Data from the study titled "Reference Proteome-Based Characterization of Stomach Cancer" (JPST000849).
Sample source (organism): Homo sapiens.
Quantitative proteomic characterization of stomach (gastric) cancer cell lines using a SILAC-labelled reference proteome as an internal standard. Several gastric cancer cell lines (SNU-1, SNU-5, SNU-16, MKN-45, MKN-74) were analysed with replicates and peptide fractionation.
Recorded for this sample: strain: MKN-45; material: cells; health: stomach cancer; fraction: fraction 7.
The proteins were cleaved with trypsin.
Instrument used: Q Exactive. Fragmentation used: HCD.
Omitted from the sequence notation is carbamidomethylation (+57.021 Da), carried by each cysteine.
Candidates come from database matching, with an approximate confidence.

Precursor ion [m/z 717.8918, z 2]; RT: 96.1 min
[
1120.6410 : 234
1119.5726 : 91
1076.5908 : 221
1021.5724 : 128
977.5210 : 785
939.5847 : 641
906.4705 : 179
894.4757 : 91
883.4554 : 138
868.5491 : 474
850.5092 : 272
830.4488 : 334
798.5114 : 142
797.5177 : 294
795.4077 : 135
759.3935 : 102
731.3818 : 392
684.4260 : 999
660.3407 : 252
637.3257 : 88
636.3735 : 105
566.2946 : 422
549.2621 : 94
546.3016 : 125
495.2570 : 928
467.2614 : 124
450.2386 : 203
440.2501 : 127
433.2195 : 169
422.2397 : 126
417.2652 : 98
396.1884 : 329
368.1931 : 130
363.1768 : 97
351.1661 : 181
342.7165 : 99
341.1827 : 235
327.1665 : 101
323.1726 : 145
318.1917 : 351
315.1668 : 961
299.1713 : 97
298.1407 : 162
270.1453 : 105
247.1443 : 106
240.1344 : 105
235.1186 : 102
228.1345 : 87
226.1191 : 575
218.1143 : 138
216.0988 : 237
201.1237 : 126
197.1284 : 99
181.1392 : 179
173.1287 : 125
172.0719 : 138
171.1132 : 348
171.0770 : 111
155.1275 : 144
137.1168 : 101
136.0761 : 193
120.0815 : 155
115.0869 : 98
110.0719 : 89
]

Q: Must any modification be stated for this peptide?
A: Yes, the peptide bears a heavy SILAC label on K13.

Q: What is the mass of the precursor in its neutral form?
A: 1433.769 Da = 2 × (m/z − 1.00728).

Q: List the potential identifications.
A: LGSTVFVANLDYK[Label:13C(6)15N(2)] (99%)

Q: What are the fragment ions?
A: 120.0815 imm F, 136.0761 imm Y, 137.1168 y1-H2O, 155.1275 y1, 171.1132 b2, 240.1344 b3-H2O, 299.1713 int ANL, 318.1917 y2, 341.1827 b4-H2O, 433.2195 y3, 440.2501 b5-H2O, 546.3016 y4, 660.3407 y5, 731.3818 y6, 830.4488 y7, 977.5210 y8, 1076.5908 y9

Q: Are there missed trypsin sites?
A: Missed cleavages: none.

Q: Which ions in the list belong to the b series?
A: b2.

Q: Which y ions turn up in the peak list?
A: y1, y2, y3, y4, y5, y6, y7, y8 and y9.